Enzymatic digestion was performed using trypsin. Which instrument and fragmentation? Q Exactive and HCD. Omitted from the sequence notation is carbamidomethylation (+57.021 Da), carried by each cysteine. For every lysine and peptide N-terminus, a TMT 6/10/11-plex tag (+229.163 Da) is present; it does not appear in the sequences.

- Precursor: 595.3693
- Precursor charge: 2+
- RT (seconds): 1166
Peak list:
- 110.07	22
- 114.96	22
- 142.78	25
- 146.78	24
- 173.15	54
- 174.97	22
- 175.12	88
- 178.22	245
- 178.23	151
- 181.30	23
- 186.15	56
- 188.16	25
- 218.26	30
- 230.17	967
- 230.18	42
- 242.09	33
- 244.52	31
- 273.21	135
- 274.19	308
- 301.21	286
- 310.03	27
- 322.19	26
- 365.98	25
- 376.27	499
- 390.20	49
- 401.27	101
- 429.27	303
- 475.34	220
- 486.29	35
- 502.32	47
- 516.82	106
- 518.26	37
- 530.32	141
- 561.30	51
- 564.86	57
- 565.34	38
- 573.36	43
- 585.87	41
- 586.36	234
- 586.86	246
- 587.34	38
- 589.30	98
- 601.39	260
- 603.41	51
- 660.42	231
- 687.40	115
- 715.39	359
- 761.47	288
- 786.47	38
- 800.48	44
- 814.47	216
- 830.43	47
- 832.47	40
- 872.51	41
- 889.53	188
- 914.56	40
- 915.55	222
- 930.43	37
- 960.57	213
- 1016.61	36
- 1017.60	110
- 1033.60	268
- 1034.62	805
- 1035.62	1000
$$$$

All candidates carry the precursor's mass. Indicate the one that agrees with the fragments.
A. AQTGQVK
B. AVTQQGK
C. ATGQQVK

Option A. b and y ions matched to peaks: 12 for A, 4 for B and 8 for C.

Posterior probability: 99%
Peak assignments: 376.27 -> y1, 475.34 -> y2, 603.41 -> y3, 660.42 -> y4, 761.47 -> y5, 889.53 -> y6, 301.21 -> b1, 429.27 -> b2, 530.32 -> b3, 587.34 -> b4, 715.39 -> b5, 814.47 -> b6, 872.51 -> y6-NH3, 273.21 -> a1, 401.27 -> a2, 502.32 -> a3, 687.40 -> a5, 586.36 -> parent-H2O²⁺, 586.86 -> parent-NH3²⁺, 230.17 -> intact tag
Probable co-eluting peptide: CAGAPQK/2 at m/z 595.34, with 518.26 -> b3, 589.30 -> b4, 601.39 -> y3, 800.48 -> y6